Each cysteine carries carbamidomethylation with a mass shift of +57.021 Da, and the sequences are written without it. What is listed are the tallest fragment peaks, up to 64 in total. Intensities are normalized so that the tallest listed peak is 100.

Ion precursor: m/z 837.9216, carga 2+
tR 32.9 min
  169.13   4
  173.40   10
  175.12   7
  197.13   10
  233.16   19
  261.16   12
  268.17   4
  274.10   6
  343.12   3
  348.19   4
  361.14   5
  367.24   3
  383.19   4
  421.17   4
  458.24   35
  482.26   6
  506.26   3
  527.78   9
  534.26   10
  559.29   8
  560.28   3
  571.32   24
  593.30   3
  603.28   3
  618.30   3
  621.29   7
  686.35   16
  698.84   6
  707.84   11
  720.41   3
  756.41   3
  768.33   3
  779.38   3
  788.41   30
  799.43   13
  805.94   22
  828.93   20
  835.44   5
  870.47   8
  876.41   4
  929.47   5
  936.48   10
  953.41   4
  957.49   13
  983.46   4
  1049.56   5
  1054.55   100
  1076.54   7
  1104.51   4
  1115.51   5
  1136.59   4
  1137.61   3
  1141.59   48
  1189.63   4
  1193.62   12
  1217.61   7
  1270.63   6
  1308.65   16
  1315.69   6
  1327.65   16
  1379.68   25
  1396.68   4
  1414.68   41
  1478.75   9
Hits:
#1 FLSGESPSALDLPADR: 0.99
Mods: none; Elemental formula: C73H115N19O26; Monoisotopic mass: 1673.8261 Da; Precursor error: +1.5 ppm; Bond coverage: 12 of 15; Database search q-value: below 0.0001; Observed mass: 1673.829 Da; Order not shown by the fragments: F1-L2, P13-D15
Peaks accounted for: 175.12 y1, 233.16 a2, 261.16 b2, 274.10 int(SGE), 348.19 b3, 361.14 int(SGES), 458.24 y4, 506.26 a5, 527.78 y10++, 534.26 b5, 571.32 y5, 593.30 a6, 603.28 b6-H2O, 621.29 b6, 686.35 y6, 698.84 y14-H2O++, 707.84 y14++, 799.43 y7, 828.93 prec-H2O++, 870.47 y8, 876.41 b9, 957.49 y9, 1054.55 y10, 1104.51 b11, 1141.59 y11, 1217.61 b12, 1270.63 y12, 1327.65 y13, 1396.68 y14-H2O, 1414.68 y14
Likely also present: VPVADGSLTDVTM[Oxidation]VVR/2 at m/z 837.94, with 197.13 b2, 367.24 b4, 482.26 b5, 720.41 y6, 835.44 y7, 936.48 y8, 1049.56 y9, 1136.59 y10, 1193.62 y11, 1308.65 y12, 1379.68 y13, 1478.75 y14

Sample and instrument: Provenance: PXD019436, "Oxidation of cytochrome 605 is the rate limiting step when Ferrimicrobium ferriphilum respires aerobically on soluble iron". The sample under study is from Ferrimicrobium acidiphilum DSM 19497. The proteins were cleaved with trypsin. Data were collected with HCD fragmentation on Orbitrap Fusion.